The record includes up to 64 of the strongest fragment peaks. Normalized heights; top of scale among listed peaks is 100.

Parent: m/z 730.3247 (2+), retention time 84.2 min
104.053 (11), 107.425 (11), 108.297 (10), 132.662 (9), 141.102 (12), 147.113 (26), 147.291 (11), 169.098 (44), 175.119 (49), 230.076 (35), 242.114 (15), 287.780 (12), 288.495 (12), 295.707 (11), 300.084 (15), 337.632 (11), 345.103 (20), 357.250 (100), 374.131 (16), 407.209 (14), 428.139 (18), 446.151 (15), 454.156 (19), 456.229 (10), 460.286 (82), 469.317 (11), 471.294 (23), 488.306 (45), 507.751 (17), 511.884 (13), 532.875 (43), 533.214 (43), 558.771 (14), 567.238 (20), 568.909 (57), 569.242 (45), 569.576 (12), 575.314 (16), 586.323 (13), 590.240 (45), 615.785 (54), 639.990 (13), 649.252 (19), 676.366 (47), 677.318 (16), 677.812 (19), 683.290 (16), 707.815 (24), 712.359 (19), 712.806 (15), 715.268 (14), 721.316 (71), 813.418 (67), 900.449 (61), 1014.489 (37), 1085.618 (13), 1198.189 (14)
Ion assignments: 460.286 -> y4; 721.316 -> precursor-18^2; 813.418 -> y7; 900.449 -> y8; 615.785 -> y11^2; 175.119 -> y1; 676.366 -> y6; 1014.489 -> y9; 230.076 -> b2; 345.103 -> b3; 428.139 -> b4-18; 507.751 -> y9^2; 575.314 -> y5; 446.151 -> b4; 407.209 -> y7^2
Proposed sequence: (cam)-GDDTNSHTDTLAR
Confidence: possible, 55%
Runners-up: GD(cam)DTNSHTDTLAR - unlikely, 15%
The fragments leave the site open.

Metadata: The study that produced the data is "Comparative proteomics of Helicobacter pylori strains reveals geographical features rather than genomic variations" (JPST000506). Cleaved with trypsin.